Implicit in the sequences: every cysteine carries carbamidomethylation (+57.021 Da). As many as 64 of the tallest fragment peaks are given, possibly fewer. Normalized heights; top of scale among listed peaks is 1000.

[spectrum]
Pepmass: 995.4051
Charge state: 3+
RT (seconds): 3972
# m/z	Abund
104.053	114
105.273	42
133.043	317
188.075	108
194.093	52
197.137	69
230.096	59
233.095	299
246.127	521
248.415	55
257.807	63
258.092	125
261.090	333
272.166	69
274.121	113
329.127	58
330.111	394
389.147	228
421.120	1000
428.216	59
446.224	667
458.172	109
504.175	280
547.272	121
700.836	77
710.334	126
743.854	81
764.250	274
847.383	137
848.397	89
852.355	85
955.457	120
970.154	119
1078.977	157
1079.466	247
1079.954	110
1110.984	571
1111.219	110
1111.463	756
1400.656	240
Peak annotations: 104.053: immonium M, 133.043: immonium C(cam), 230.096: internal PC-28, 233.095: a(2), 246.127: internal CI-28, 258.092: internal PC, 261.090: b(2), 274.121: internal CI, 329.127: internal PCA, 389.147: internal CID, 421.120: b(3), 428.216: y(4)-18, 446.224: y(4), 458.172: internal PCAE, 504.175: internal CIDD, 547.272: y(5), 700.836: y(12)(2+), 710.334: y(6), 764.250: b(6), 847.383: y(7), 1078.977: y(19)-64(2+), 1110.984: y(19)(2+), 1400.656: y(12)
Peptide call: MECIDDPCAESEM[+15.9949]PLDLDHYTPSDK - good
PTMs: oxidation on M13
Molecular formula: C122H186N30O49S4
Theoretical neutral mass: 2983.1868 Da
Precursor mass error: +2.2 ppm
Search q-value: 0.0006
Taxon: Drosophila melanogaster
Neutral mass: 2983.193 Da

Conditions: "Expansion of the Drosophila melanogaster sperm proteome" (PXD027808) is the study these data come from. Sample organism: Drosophila melanogaster. Recorded for this sample: strain: w1118; material: sperm from seminal vesicles; time: 7 days old; medium: cornmeal medium. Peptides were produced with trypsin as the protease. The data come from Q Exactive.